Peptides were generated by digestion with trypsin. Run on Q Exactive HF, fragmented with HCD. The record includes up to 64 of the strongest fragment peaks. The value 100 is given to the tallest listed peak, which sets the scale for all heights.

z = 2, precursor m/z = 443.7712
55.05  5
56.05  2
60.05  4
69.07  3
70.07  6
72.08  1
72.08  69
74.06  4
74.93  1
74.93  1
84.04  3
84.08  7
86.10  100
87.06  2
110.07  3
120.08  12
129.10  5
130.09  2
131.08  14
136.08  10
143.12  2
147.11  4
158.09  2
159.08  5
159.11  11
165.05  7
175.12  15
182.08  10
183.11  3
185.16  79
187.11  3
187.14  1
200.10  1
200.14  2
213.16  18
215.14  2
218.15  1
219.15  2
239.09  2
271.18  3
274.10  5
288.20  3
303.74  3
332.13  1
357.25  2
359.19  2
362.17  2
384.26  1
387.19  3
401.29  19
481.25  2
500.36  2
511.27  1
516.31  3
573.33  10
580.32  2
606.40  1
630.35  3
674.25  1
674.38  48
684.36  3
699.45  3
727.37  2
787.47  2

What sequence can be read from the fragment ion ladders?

Precursor record: m/z 443.7712 | charge 2+ | neutral mass 885.528 Da.

Reading the y ions from the C-terminus, with water plus a proton (19.018) as the start:
y1 175.12: +156.10 = R
y2 288.20: +113.08 = L/I
y3 401.29: +113.09 = L/I
y4 516.31: +115.02 = D
y5 573.33: +57.02 = G
y6 674.38: +101.05 = T
y7 787.47: +113.09 = L/I
From the final y ion to the whole peptide (MH+): 99.07 = V

The matching sequence is VITGDLLR, which has a calculated mass of 885.528 Da. The steps do not tell L from I, so the letters chosen there are not shown by the ladders.

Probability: 99%
Labelled peaks: 72.08 immonium V, 74.06 immonium T, 86.10 immonium L/I, 131.08 internal TG-CO, 158.09 y1-NH3, 159.08 internal TG, 175.12 y1, 185.16 a2, 187.14 internal IT-CO, 213.16 b2, 215.14 internal IT, 271.18 y2-NH3, 274.10 internal TGD, 288.20 y2, 384.26 y3-NH3, 387.19 internal ITGD, 401.29 y3, 516.31 y4, 573.33 y5, 674.38 y6, 787.47 y7